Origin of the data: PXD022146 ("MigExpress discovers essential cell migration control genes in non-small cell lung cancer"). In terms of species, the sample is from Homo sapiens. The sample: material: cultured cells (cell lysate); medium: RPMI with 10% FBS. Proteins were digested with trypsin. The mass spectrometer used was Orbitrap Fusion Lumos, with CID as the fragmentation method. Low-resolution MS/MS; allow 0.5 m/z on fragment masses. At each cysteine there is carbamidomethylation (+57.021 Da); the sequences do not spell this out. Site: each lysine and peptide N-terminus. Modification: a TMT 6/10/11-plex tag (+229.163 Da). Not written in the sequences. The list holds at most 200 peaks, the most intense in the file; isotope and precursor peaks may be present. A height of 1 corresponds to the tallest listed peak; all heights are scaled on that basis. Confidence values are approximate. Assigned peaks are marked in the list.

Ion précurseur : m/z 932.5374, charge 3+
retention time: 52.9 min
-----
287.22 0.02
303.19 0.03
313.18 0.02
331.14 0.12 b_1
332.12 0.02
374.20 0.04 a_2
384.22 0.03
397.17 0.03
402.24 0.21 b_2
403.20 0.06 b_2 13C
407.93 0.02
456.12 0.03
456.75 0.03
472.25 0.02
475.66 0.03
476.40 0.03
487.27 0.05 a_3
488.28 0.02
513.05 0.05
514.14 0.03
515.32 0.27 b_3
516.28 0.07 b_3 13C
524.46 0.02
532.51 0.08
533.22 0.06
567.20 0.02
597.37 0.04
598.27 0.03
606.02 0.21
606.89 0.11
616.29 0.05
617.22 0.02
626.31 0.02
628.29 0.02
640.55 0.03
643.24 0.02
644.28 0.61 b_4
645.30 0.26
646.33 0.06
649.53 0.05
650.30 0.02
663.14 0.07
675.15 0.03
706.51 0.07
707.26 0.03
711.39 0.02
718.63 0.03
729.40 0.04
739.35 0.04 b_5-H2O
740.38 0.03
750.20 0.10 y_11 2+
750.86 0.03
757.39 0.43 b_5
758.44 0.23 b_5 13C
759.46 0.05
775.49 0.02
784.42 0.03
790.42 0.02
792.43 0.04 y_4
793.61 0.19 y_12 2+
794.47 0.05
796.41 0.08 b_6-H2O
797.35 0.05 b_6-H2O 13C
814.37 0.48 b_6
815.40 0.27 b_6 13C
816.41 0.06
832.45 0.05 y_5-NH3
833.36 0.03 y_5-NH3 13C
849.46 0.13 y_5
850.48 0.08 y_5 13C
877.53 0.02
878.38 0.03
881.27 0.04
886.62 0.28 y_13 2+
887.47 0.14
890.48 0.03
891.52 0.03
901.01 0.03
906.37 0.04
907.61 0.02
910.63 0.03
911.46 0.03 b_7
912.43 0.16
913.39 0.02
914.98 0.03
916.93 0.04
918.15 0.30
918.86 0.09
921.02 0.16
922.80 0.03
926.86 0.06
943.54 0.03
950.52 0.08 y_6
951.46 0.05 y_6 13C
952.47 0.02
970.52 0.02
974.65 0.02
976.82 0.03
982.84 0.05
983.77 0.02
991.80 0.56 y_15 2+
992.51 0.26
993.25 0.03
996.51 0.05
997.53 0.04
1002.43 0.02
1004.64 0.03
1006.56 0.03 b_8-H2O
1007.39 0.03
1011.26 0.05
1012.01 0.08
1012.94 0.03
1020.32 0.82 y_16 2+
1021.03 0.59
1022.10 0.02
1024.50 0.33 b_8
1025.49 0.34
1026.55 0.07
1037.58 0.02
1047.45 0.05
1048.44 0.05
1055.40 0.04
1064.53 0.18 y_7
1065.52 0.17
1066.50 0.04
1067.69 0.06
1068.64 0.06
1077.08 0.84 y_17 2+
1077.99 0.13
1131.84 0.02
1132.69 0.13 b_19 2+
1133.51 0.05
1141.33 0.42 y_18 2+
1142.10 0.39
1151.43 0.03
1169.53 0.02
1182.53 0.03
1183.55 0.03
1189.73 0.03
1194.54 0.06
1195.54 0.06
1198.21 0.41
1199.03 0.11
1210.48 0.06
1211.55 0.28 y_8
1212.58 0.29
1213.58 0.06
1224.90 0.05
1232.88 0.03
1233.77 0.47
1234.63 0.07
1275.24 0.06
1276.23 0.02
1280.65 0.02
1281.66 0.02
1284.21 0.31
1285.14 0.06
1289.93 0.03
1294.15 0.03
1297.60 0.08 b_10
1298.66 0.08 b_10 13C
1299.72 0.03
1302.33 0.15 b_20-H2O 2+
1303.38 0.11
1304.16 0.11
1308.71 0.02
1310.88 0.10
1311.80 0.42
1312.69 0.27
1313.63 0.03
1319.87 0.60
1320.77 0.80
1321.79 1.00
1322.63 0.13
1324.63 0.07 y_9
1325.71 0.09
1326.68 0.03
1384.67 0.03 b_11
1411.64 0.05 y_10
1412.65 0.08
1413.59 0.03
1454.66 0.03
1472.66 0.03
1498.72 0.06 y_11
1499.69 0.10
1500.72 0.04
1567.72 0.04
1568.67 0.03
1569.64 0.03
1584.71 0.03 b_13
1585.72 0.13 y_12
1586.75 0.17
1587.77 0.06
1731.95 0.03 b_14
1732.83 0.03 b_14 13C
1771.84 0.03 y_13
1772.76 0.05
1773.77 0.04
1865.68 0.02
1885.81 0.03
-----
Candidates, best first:
* TAIELGPLWSSSLFNTGFLKR - 0.99
PTMs: only the fixed ones
Elemental formula: C125[13C]8H209N29[15N]2O34
Theoretical neutral mass: 2794.5787 Da
Precursor mass error: +4.2 ppm
Explained intensity: 39%
Bonds covered: 18 of 20
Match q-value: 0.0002
From protein: tRNA (guanine(27)-N(2))-dimethyltransferase (TRMT1L, Q7Z2T5)
Protein positions: 523-543
Observed mass: 2794.590 Da